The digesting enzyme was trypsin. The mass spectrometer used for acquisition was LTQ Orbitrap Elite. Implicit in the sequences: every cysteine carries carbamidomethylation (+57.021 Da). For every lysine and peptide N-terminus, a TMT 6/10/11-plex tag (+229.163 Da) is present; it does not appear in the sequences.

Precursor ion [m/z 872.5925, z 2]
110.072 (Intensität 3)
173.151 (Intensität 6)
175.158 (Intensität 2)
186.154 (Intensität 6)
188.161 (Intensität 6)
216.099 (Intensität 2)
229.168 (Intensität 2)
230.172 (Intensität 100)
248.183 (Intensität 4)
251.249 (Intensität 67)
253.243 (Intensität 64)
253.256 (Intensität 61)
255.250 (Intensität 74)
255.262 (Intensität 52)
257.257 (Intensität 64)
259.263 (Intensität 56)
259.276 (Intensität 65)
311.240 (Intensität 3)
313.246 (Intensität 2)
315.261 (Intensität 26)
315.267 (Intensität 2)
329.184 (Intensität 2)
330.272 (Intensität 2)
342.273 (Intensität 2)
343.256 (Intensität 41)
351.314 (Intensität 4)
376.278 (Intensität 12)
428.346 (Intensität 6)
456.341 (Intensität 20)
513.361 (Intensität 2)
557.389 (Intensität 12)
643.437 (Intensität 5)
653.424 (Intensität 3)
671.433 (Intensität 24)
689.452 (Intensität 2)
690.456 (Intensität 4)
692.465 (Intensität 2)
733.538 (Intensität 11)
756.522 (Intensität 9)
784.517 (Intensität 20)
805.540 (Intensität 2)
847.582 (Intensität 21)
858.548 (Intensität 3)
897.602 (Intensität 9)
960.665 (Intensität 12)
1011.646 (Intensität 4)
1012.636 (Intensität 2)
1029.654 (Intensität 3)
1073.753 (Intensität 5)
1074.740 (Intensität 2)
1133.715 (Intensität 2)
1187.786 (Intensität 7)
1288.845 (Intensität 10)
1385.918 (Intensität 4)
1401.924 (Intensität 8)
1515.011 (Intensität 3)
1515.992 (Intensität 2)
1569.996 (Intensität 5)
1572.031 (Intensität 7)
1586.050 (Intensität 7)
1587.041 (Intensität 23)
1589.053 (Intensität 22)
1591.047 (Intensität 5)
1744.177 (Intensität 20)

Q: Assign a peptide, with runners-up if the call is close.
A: LITNLINKK (confident)

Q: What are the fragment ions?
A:
- intact tag, 230.172
- a1, 315.261
- internal-ITN, 329.184
- b1, 343.256
- y1, 376.278
- a2, 428.346
- b2, 456.341
- b3, 557.389
- a4, 643.437
- b4-H2O, 653.424
- b4, 671.433
- y8-H2O²⁺, 692.465
- y2, 733.538
- a5, 756.522
- b5, 784.517
- y3, 847.582
- b6, 897.602
- y4, 960.665
- b7, 1011.646
- y5, 1073.753
- y6, 1187.786
- y7, 1288.845
- y8, 1401.924
- p, 1744.177

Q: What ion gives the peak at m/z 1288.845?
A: m/z: 1288.845 | Ion: y7 | Description: the last 7 residues (TNLINKK), charge 1+

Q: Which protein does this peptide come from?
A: Vitellogenin domain-containing protein (MGAL_10B076141, A0A8B6HLJ4), residues 393 to 401.

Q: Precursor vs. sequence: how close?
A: The m/z should be 872.5868 in theory, so the error is +6.5 ppm.